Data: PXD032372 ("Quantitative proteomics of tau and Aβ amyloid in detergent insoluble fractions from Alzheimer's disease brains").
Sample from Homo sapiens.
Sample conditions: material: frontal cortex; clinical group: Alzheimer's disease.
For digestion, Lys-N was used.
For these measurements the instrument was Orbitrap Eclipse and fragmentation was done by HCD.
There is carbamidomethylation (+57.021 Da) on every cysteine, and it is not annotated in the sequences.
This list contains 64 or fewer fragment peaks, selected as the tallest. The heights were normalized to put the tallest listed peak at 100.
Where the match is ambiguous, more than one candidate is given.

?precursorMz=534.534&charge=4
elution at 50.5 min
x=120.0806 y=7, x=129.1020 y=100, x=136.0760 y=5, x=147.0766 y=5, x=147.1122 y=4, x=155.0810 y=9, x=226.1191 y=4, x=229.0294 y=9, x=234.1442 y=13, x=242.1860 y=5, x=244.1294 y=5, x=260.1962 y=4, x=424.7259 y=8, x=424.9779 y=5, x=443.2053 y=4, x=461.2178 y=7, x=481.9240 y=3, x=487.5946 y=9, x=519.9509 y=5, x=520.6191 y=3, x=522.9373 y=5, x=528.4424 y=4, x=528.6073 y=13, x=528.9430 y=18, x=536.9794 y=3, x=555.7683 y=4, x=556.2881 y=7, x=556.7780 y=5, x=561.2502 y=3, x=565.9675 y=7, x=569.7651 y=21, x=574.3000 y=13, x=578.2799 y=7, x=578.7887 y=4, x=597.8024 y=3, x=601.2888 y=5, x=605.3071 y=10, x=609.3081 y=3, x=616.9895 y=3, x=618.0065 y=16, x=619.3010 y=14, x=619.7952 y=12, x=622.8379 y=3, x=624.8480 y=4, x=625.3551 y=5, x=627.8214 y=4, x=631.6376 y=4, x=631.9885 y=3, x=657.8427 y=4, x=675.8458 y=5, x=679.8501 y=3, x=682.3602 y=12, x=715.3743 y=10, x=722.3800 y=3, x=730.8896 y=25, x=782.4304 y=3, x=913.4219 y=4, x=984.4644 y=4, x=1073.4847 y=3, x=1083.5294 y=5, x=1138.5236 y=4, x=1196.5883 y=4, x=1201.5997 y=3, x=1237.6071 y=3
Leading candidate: KCATITPDEARVEEFKLK (high)
Modified residues: only the fixed ones; Monoisotopic mass: 2134.1092 Da; Matched intensity: 41%; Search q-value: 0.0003; Source protein: Isocitrate dehydrogenase [NADP], mitochondrial (IDH2, P48735); Location: 112-129; Residues the ladder does not order: K1-T4, E9-K16
Peaks accounted for: {"120.0806": "immonium F", "129.1020": "y1-H2O", "147.1122": "y1", "242.1860": "y2-H2O", "260.1962": "y2", "443.2053": "b4-H2O", "461.2178": "b4", "487.5946": "y12³⁺", "556.2881": "b5-H2O", "574.3000": "b5", "624.8480": "y10²⁺", "625.3551": "y10²⁺ iso1", "682.3602": "y11²⁺", "722.3800": "y12-NH3²⁺", "730.8896": "y12²⁺"}